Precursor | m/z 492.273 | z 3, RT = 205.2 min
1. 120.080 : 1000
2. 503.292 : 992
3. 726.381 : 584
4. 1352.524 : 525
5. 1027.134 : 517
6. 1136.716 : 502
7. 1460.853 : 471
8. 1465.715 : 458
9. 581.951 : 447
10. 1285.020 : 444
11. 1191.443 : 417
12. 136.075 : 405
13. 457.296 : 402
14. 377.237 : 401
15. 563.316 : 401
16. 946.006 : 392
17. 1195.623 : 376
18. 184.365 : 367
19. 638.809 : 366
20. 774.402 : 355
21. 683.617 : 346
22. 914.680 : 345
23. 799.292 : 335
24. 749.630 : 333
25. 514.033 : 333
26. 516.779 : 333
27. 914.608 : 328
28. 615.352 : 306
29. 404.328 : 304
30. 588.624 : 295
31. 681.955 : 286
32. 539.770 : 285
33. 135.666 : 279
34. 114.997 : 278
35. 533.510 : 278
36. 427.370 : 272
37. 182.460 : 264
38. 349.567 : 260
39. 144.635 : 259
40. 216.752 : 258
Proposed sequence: [TMT6plex]-FWYFVSQLR, 95%
Modifications: a TMT 6/10/11-plex tag on the N-terminus
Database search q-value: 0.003
Matched peaks:
1. 120.080 : 1000 F immonium
2. 503.292 : 992 y4
3. 726.381 : 584 b3
4. 1352.524 : 525 ?
5. 1027.134 : 517 ?
6. 1136.716 : 502 ?
7. 1460.853 : 471 ?
8. 1465.715 : 458 ?
9. 581.951 : 447 ?
10. 1285.020 : 444 ?
11. 1191.443 : 417 ?
12. 136.075 : 405 Y immonium
13. 457.296 : 402 ?
14. 377.237 : 401 b1
15. 563.316 : 401 b2
16. 946.006 : 392 ?
17. 1195.623 : 376 ?
18. 184.365 : 367 ?
19. 638.809 : 366 ?
20. 774.402 : 355 ?
21. 683.617 : 346 ?
22. 914.680 : 345 ?
23. 799.292 : 335 ?
24. 749.630 : 333 ?
25. 514.033 : 333 ?
26. 516.779 : 333 ?
27. 914.608 : 328 ?
28. 615.352 : 306 ?
29. 404.328 : 304 ?
30. 588.624 : 295 ?
31. 681.955 : 286 ?
32. 539.770 : 285 ?
33. 135.666 : 279 ?
34. 114.997 : 278 ?
35. 533.510 : 278 ?
36. 427.370 : 272 ?
37. 182.460 : 264 ?
38. 349.567 : 260 ?
39. 144.635 : 259 ?
40. 216.752 : 258 ?

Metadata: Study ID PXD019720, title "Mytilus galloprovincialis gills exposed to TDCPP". Sample organism: Mytilus galloprovincialis. Recorded for this sample: run type: fraction series; material: gills; mixed conditions: control, solvent control (acetone) and TDCPP 10 µg/L at 7 and 28 days; extract: high pH reversed-phase peptide fraction; fraction: fraction 8. The digest was prepared with trypsin. Spectra were acquired on LTQ Orbitrap Elite.